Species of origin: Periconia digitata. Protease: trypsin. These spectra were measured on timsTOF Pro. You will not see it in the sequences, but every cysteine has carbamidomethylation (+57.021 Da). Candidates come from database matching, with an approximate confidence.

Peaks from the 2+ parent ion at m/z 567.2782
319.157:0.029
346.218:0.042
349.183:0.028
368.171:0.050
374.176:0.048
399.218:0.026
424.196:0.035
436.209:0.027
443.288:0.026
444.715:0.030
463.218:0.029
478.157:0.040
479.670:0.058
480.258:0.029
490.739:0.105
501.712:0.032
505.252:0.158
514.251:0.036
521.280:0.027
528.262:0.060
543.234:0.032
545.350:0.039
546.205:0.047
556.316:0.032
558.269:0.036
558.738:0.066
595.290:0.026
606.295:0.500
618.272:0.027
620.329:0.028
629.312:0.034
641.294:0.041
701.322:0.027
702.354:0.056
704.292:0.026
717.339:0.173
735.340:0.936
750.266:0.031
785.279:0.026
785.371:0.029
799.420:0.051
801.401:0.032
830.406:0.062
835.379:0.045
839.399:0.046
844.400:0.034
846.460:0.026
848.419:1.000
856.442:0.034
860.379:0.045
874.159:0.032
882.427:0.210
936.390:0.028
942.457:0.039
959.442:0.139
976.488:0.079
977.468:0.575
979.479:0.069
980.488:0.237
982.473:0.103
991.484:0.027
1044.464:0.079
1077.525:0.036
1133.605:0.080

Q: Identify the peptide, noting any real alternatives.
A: GVELETCAVR, almost certain, 99%

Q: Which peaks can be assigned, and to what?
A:
ion	m/z
y4	505.252
y5 +T	606.295
y6 +E	735.340
y6++	368.171
y7 +L	848.419
y8 +E	977.468
b4	399.218
b5 +E	528.262
b6 +T	629.312
b8 +CA	860.379
b9 +V	959.442
y6-H2O	717.339
y7-H2O	830.406
precursor-H2O++	558.269